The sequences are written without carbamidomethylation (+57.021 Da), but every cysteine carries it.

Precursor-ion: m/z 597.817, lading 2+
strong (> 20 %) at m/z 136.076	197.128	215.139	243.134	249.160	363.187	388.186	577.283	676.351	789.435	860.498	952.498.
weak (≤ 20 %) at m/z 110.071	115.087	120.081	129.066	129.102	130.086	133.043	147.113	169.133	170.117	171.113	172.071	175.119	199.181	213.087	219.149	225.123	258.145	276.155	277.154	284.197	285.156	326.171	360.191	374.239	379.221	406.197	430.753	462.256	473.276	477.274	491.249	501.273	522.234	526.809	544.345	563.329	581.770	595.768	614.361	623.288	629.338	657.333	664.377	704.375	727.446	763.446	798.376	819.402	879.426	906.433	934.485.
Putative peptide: EIYLVDVSEK, 99%
Modifications: none
Calculated mass: 1193.6180 Da
Organism: Homo sapiens
Observed mass: 1193.619 Da
Ions assigned: 129.102 (y1-H2O) | 130.086 (y1-NH3) | 136.076 (imm(Y)) | 147.113 (y1) | 215.139 (a2) | 225.123 (b2-H2O) | 243.134 (b2) | 249.160 (int. IY-CO) | 258.145 (y2-H2O) | 276.155 (y2) | 277.154 (int. IY) | 363.187 (y3) | 388.186 (b3-H2O) | 406.197 (b3) | 462.256 (y4) | 491.249 (int. YLVD) | 501.273 (b4-H2O) | 577.283 (y5) | 676.351 (y6) | 789.435 (y7) | 934.485 (y8-H2O) | 952.498 (y8)

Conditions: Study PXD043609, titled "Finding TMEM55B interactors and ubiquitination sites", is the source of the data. The sample analysed here came from Homo sapiens. Conditions of this sample: strain: U2OS; material: cells; genotype: overexpression of TMEM55B-GFP; extract: GFP immunoprecipitation, gel bands. The proteins had been digested by trypsin. For these measurements the instrument was Orbitrap Fusion Lumos and fragmentation was done by HCD.